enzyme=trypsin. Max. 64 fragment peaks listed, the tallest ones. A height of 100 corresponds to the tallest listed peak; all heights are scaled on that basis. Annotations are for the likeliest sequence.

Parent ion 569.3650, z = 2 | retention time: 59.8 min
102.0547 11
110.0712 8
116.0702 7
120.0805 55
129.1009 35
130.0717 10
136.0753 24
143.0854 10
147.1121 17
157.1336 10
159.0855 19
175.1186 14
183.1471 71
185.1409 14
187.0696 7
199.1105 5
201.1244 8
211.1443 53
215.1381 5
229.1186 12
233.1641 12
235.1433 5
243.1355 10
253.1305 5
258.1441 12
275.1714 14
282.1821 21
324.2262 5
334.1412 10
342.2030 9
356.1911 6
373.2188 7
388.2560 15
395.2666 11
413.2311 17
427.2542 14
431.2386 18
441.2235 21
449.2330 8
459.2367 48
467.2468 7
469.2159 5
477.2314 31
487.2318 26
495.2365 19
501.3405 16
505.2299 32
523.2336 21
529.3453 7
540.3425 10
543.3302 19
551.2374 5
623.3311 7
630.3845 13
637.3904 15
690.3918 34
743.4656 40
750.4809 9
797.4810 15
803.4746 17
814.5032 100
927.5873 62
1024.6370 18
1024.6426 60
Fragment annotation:
ion	m/z
y1	147.1121
y2	275.1714
y3	388.2560
y4	501.3405
y5	630.3845
y6	743.4656
y7	814.5032
y8	927.5873
y9	1024.6426
b2	211.1443
b3	324.2262
b4	395.2666
b6	637.3904
b7	750.4809
y1-H2O	129.1009
y2-NH3	258.1441
y7-NH3	797.4810
a2	183.1471
internal LE-CO	215.1381
internal LE	243.1355
internal PLA	282.1821
internal LALE	427.2542
immonium E	102.0547
Rank 1: LPLALELLQK
Certainty: confident, 99%
Share of listed intensity explained: 50%; Backbone bonds with an ion: 9 of 9; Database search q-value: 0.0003; Residues the ladder does not order: none